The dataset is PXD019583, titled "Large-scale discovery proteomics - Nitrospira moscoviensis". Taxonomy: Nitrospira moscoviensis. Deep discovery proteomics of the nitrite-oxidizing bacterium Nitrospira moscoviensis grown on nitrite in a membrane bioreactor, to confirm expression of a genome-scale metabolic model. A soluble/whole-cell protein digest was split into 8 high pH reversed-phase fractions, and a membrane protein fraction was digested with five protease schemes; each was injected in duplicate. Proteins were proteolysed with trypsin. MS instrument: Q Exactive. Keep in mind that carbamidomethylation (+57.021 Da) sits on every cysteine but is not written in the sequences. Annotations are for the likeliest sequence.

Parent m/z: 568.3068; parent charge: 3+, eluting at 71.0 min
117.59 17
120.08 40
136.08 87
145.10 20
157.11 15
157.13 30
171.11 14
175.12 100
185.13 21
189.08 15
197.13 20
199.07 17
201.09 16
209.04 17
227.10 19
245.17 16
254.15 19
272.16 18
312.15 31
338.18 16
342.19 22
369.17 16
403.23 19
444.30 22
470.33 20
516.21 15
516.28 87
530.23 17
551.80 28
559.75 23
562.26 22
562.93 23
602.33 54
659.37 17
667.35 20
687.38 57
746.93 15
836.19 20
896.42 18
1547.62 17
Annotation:
175.12: y1
444.30: y3
403.23: y6^2+
516.28: y8^2+
551.80: y9^2+
602.33: y10^2+
687.38: y12^2+
157.11: y1-H2O
199.07: b2-H2O
312.15: b3-H2O
369.17: b4-H2O
189.08: a2
171.11: int LG
227.10: int PE
120.08: immonium F
Assignment: ESLGLTAPEFVDLRR [0.99]
Molecular formula: C75H123N21O24
Monoisotopic mass: 1701.9050 Da
Precursor mass error: -3.8 ppm
Cleavages seen: 7 of 14
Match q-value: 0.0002
Protein: Band 7 domain-containing protein (NITMOv2_1147, A0A0K2G9F0)
Residues: 229-243
Order taken from the database: E1-L3, G4-L5, P8-E9, F10-D12, L13-R14